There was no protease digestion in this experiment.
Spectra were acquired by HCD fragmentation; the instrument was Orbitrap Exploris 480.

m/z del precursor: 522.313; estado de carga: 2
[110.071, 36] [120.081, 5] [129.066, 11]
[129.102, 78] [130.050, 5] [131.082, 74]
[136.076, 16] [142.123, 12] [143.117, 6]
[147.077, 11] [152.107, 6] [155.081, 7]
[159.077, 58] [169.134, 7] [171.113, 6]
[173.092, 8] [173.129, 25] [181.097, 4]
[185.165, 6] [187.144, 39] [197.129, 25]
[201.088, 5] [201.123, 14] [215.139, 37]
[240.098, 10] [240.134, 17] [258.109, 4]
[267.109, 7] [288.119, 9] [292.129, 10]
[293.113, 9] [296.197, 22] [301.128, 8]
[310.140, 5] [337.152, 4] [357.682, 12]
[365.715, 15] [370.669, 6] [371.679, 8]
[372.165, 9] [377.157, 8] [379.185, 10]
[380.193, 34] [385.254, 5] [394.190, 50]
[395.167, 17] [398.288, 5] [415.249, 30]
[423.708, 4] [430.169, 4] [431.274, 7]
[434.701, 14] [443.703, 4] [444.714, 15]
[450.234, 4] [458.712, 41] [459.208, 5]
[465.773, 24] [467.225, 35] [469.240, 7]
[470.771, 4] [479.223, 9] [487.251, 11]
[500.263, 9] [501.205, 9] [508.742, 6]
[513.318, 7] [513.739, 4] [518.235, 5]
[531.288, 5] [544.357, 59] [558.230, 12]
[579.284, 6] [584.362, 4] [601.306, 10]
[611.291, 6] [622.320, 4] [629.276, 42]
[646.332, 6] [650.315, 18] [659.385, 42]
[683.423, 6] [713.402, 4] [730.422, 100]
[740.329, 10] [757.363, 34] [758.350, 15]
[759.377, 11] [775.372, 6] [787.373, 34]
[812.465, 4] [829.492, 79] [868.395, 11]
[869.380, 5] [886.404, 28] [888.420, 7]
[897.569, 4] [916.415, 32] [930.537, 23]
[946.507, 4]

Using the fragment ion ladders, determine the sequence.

The precursor ion (m/z 522.313, charge 2+) has a neutral mass of 1042.611 Da.

y series, C-terminal end first, starting from the mass of water plus a proton (19.018):
y1 147.077: +128.059 = Q
y3 431.274: +284.197 = a gap, perhaps K + R
y4 544.357: +113.083 = L/I
y5 659.385: +115.028 = D
y6 730.422: +71.037 = A
y7 829.492: +99.070 = V
y8 930.537: +101.045 = T
Delta mass, final y ion to intact peptide (MH+): 113.08 = L/I

What the steps support is LTVADL<284.197>Q; they leave the rest open. I and L are not distinguished.

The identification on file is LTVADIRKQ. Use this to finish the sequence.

Gap 284.197 -> RK (284.196)
The peptide's calculated mass is 1042.613 Da.

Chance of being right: 99%
Explained peaks: 147.077 (y1) | 431.274 (y3) | 544.357 (y4) | 659.385 (y5) | 730.422 (y6) | 365.715 (y6²⁺) | 829.492 (y7) | 415.249 (y7²⁺) | 930.537 (y8) | 465.773 (y8²⁺) | 215.139 (b2) | 129.066 (y1-H2O) | 130.050 (y1-NH3) | 713.402 (y6-NH3) | 812.465 (y7-NH3) | 197.129 (b2-H2O) | 296.197 (b3-H2O) | 187.144 (a2) | 398.288 (IRK internal) | 513.318 (DIRK internal)